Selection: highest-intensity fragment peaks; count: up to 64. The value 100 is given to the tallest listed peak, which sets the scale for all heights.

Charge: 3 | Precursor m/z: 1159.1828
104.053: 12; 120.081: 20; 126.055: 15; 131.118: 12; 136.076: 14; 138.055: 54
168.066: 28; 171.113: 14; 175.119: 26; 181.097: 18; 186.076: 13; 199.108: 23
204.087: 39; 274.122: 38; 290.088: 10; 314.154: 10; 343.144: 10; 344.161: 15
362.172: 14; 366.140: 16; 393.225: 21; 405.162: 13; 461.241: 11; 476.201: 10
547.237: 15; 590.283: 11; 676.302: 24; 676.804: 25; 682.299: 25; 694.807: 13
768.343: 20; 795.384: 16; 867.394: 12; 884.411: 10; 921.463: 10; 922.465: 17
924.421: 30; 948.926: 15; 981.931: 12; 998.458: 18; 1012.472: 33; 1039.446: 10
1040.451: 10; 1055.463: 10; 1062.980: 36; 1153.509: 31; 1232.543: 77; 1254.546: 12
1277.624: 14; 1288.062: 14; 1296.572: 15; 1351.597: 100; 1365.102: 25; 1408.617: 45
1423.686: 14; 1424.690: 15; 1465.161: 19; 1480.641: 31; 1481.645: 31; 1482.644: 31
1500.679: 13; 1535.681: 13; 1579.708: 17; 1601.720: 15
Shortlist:
- LC(cam)MAALSHQPQEFPTYVEPTNDEIC(cam)EAFR with a sodium ion in place of a proton (+21.982 Da); the site is not settled, 0.90
Taxon: Mus musculus; Neutral mass: 3474.527 Da
Fragment assignments: 104.053 (M immonium), 120.081 (F immonium), 136.076 (Y immonium), 171.113 (internal-PT-28), 175.119 (y1), 181.097 (internal-PT-18), 199.108 (internal-PT), 274.122 (b2), 344.161 (internal-PTY-18), 362.172 (internal-PTY), 393.225 (y3), 405.162 (b3), 461.241 (internal-PTYV), 476.201 (b4), 547.237 (b5), 590.283 (internal-PTYVE), 676.302 (y11(2+)), 676.804 (y11(2+) iso1), 682.299 (y5), 694.807 (b12(2+)), 768.343 (b13(2+)), 795.384 (y6), 867.394 (b15(2+)), 884.411 (b8), 924.421 (y7), 948.926 (b16(2+)), 998.458 (b17(2+)), 1012.472 (b9), 1039.446 (y8), 1040.451 (y8 iso1), 1062.980 (b18(2+)), 1232.543 (y20(2+)), 1254.546 (y10), 1288.062 (y21-17(2+)), 1296.572 (y21(2+)), 1351.597 (y11), 1365.102 (y22(2+)), 1408.617 (y23(2+)), 1465.161 (y24(2+)), 1480.641 (y12), 1481.645 (y12 iso1), 1482.644 (y12 iso2), 1500.679 (y25(2+)), 1535.681 (b13), 1579.708 (y13), 1601.720 (y27(2+))

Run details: Sample organism: Mus musculus. Conditions of this sample: material: blood plasma. The protease used was trypsin. Frag. method: HCD.